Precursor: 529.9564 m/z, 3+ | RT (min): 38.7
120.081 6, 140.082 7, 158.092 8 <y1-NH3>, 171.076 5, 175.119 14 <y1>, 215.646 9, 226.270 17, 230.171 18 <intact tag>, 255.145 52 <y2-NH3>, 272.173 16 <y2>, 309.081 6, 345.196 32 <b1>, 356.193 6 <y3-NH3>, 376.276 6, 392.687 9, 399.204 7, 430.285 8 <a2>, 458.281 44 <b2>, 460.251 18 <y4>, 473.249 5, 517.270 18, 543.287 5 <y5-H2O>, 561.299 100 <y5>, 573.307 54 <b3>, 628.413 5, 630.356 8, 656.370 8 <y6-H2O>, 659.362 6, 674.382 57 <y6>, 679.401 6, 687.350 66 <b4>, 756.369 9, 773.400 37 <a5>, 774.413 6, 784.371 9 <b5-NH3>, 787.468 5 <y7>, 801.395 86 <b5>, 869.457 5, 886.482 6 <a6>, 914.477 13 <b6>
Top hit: [+229.1629]-DIDNNLITSTPR - firm
PTMs: a TMT 6/10/11-plex tag on the N-terminus
Precursor mass error: +0.4 ppm
Explained intensity: 83%
Cleavages seen: 10 of 11
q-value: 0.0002
Protein match: CTD small phosphatase-like protein 2 (CTDSPL2, Q05D32)
Species: Homo sapiens
Neutral mass: 1586.847 Da

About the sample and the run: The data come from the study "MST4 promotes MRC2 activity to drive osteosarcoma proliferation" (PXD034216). Organism of origin: Homo sapiens. Recorded for this sample: strain: SaOS-2; material: osteosarcoma cells; tmt mix: MST4 overexpression and empty vector control, three replicates each. Proteins were proteolysed with trypsin. MS2 spectra: HCD, acquired on Orbitrap Fusion.